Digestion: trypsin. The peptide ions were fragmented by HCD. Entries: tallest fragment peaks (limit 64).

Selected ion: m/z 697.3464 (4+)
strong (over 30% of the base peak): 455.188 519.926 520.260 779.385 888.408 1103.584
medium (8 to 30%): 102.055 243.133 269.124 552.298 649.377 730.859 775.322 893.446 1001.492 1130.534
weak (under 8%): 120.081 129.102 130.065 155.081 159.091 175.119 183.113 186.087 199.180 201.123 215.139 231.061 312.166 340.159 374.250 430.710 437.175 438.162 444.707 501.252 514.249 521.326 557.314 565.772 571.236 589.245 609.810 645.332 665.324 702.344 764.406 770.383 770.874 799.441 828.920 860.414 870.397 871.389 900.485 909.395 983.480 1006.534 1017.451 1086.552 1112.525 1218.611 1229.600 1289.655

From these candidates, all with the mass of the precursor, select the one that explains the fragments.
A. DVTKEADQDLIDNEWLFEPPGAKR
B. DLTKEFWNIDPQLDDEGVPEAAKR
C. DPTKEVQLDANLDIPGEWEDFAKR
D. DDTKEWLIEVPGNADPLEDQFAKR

D, which is DDTKEWLIEVPGNADPLEDQFAKR.

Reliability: 99%
Interpreted peaks: 175.119 [y1]; 374.250 [y3]; 649.377 [y5]; 764.406 [y6]; 893.446 [y7]; 1006.534 [y8]; 1103.584 [y9]; 552.298 [y9^2+]; 1218.611 [y10]; 609.810 [y10^2+]; 1289.655 [y11]; 645.332 [y11^2+]; 702.344 [y12^2+]; 730.859 [y13^2+]; 779.385 [y14^2+]; 519.926 [y14^3+]; 828.920 [y15^2+]; 231.061 [b2]; 589.245 [b5]; 775.322 [b6]; 888.408 [b7]; 444.707 [b7^2+]; 1001.492 [b8]; 501.252 [b8^2+]; 1130.534 [b9]; 565.772 [b9^2+]; 1229.600 [b10]; 1086.552 [y9-NH3]; 770.383 [y14-H2O^2+]; 770.874 [y14-NH3^2+]; 571.236 [b5-H2O]; 870.397 [b7-H2O]; 871.389 [b7-NH3]; 983.480 [b8-H2O]; 1112.525 [b9-H2O]; 860.414 [a7]; 155.081 [internal PG]; 186.087 [internal NA]; 215.139 [internal IE-CO]; 243.133 [internal IE]; 269.124 [internal PGN]; 340.159 [internal PGNA]; 455.188 [internal PGNAD]; 102.055 [E immonium]; 120.081 [F immonium]; 159.091 [W immonium]; 520.260 [y14^3+ isotope]